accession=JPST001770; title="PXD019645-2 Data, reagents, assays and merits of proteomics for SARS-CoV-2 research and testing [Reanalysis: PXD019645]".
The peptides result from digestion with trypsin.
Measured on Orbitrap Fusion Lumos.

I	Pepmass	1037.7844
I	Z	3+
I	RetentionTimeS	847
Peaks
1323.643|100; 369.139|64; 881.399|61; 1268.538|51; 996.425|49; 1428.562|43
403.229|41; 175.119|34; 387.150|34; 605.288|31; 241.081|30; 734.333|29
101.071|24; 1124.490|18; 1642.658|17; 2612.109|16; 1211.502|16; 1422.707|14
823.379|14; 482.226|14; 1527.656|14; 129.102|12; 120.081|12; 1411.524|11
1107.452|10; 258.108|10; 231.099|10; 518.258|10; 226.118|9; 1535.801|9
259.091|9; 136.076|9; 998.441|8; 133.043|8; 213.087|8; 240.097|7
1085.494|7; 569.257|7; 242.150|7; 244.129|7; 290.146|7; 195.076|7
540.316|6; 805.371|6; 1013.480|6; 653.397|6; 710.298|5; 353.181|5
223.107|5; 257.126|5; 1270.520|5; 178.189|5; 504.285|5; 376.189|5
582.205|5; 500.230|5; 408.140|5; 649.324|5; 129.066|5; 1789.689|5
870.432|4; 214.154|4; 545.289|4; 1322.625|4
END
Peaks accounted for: {"175.119": "y1 +R", "290.146": "y2 +D", "403.229": "y3 +L", "518.258": "y4 +D", "605.288": "y5 +S", "734.333": "y6 +E", "881.399": "y7 +F", "996.425": "y8 +D", "1124.490": "y9 +Q", "1211.502": "y10 +S", "1268.538": "y11 +G", "1428.562": "y12 +C[Carbamidomethyl]", "1527.656": "y13 +V", "1642.658": "y14 +D", "2612.109": "y22", "259.091": "b2 +EE", "387.150": "b3 +Q", "500.230": "b4 +L", "1322.625": "b11", "1107.452": "y9-NH3", "1411.524": "y12-NH3", "241.081": "b2-H2O", "369.139": "b3-H2O", "482.226": "b4-H2O", "569.257": "b5-H2O", "231.099": "a2", "214.154": "int QL-CO", "240.097": "int EQ-H2O", "242.150": "int QL", "244.129": "int DK", "258.108": "int EQ", "376.189": "int LFD", "408.140": "int YED", "504.285": "int DKLF", "101.071": "Q immonium", "120.081": "F immonium", "133.043": "C(cam) immonium", "136.076": "Y immonium"}
First choice: EEQLSSYEDKLFDVC[Carbamidomethyl]GSQDFESDLDR [very strong, 99%]
PTMs: carbamidomethylation on C15; Elemental formula: C131H195N33O53S; Calculated mass: 3110.3299 Da; Backbone bonds with an ion: 18 of 25; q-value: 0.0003